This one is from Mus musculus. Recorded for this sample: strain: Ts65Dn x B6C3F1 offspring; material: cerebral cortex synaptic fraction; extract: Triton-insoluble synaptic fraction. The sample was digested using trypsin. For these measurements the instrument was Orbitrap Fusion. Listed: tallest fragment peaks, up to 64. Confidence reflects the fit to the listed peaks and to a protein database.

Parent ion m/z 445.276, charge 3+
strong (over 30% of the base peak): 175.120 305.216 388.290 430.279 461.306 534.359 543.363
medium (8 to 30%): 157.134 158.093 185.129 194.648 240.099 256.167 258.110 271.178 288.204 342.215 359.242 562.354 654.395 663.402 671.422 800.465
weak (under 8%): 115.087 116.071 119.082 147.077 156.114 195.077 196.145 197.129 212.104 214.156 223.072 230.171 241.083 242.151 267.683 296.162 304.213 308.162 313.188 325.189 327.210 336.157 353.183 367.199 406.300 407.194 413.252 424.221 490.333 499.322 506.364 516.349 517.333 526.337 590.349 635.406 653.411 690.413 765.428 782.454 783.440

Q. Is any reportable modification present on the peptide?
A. Yes; a TMTpro tag on K2.

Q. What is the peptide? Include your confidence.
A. TK[TMTpro]EQLAALR (confidence 99%)

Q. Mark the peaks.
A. 175.120 (y1), 288.204 (y2), 359.242 (y3), 430.279 (y4), 543.363 (y5), 671.422 (y6), 800.465 (y7), 534.359 (b2), 267.683 (b2^2+), 663.402 (b3), 158.093 (y1-NH3), 271.178 (y2-NH3), 342.215 (y3-NH3), 413.252 (y4-NH3), 526.337 (y5-NH3), 654.395 (y6-NH3), 782.454 (y7-H2O), 783.440 (y7-NH3), 516.349 (b2-H2O), 517.333 (b2-NH3), 506.364 (a2), 635.406 (a3), 157.134 (int. LA-CO), 185.129 (int. LA), 214.156 (int. QL-CO), 240.099 (int. EQ-H2O), 242.151 (int. QL), 256.167 (int. LAA), 258.110 (int. EQ), 313.188 (int. QLA), 562.354 (int. K[TMTpro]E), 690.413 (int. K[TMTpro]EQ), 305.216 (cleaved tag)

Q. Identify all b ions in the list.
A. b2 and b3.

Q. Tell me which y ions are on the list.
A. y1, y2, y3, y4, y5, y6 and y7.

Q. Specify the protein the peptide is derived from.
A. ATPase inhibitor, mitochondrial (Atp5if1, O35143), residues 63 to 71.